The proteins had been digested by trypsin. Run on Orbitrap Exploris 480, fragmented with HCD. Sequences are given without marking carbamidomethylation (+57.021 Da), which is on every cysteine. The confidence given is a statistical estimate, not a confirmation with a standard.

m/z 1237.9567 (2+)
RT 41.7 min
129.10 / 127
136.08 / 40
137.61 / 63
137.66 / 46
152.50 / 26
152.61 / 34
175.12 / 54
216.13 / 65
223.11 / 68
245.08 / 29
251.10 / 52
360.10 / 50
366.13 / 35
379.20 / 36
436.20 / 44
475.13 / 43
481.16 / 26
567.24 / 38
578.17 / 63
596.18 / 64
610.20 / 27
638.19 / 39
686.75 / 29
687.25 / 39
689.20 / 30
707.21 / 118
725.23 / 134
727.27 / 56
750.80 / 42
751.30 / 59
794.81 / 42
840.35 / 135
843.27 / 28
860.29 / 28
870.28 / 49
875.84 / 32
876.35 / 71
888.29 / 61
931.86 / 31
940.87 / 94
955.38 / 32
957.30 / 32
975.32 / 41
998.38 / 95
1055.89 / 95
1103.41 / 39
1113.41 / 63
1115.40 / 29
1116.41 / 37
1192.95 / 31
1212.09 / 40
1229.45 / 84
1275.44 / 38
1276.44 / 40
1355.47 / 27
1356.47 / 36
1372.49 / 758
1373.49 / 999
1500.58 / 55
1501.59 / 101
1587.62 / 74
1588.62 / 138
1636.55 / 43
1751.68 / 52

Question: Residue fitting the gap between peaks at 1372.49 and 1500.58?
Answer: The residue mass of lysine (K) is 128.09, which matches the gap of 128.09.

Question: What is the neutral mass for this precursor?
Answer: A neutral mass of 2473.899 Da follows from (m/z − 1.00728) × 2.

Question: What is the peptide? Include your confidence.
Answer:
* SYDDDEYSKPCCDLCMCTR | 99%

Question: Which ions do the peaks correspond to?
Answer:
136.08: immonium Y
175.12: y1
216.13: internal-SK
223.11: a2
245.08: internal-DE
251.10: b2
360.10: internal-DDE
366.13: b3
379.20: internal-YSK
436.20: y3
475.13: internal-DDDE
481.16: b4
567.24: y4
578.17: b5-H2O
596.18: b5
686.75: y10++
687.25: y10++ isotope
707.21: b6-H2O
725.23: b6
727.27: y5
750.80: y11++
751.30: y11++ isotope
840.35: y6
860.29: a7
870.28: b7-H2O
875.84: y13++
888.29: b7
955.38: y7
957.30: b8-H2O
975.32: b8
1103.41: b9
1115.40: y8
1116.41: y8 isotope
1229.45: precursor-NH3++
1275.44: y9
1276.44: y9 isotope
1355.47: y10-NH3
1356.47: y10-NH3 isotope
1372.49: y10
1373.49: y10 isotope
1500.58: y11
1501.59: y11 isotope
1587.62: y12
1588.62: y12 isotope

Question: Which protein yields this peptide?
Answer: Bowman-Birk type proteinase inhibitor D-II (P01064, Glycine max), residues 14 to 32; number of other genes with the same peptide: 2.

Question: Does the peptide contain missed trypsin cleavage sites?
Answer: No missed cleavages.

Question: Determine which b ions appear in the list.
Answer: b2, b3, b4, b5, b6, b7, b8 and b9.

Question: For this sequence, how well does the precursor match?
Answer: Since the calculated m/z is 1237.9549, the error works out to +1.4 ppm.